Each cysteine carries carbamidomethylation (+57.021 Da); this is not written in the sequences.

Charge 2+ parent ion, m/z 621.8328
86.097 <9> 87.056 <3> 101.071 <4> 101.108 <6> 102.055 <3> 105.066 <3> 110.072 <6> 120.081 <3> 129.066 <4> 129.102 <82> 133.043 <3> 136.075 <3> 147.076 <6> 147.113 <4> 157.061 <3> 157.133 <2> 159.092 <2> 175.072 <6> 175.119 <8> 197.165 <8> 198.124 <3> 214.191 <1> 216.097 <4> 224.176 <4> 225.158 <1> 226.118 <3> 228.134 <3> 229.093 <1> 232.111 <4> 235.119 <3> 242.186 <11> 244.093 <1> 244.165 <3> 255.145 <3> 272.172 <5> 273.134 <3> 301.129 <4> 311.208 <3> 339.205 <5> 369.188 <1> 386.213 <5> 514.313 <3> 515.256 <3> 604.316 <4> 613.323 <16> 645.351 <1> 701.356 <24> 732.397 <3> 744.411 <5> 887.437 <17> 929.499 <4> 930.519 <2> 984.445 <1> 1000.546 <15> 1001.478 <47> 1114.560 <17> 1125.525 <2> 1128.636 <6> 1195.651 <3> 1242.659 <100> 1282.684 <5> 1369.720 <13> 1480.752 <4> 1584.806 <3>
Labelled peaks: 175.12 -> y1+; 272.17 -> y2+; 386.21 -> y3+; 515.26 -> y4+; 701.36 -> y6+; 887.44 -> y7+; 1001.48 -> y8+; 1114.56 -> y9+; 242.19 -> b2+; 255.15 -> y2-NH3+; 369.19 -> y3-NH3+; 984.45 -> y8-NH3+; 224.18 -> b2-H2O+; 225.16 -> b2-NH3+; 339.21 -> b3-NH3+; 101.11 -> a1+; 214.19 -> a2+; 613.32 -> parent-NH3++; 1242.66 -> parent+; 86.10 -> immonium L/I; 87.06 -> immonium N; 102.06 -> immonium E; 159.09 -> immonium W
Ranking:
  KINWSVENPR	99%
Modified residues: none | Theoretical neutral mass: 1241.6517 Da | Precursor mass error: -0.5 ppm | Intensity explained: 55% | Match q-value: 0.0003 | Measured neutral mass: 1241.651 Da | Stretches of unproven order: S5-V6

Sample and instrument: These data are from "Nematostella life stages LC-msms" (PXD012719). Sample species: Nematostella vectensis. For digestion, trypsin was used. MS/MS acquired on Q Exactive. Processing: isotope clusters collapsed and converted to charge 1; other peaks left as measured.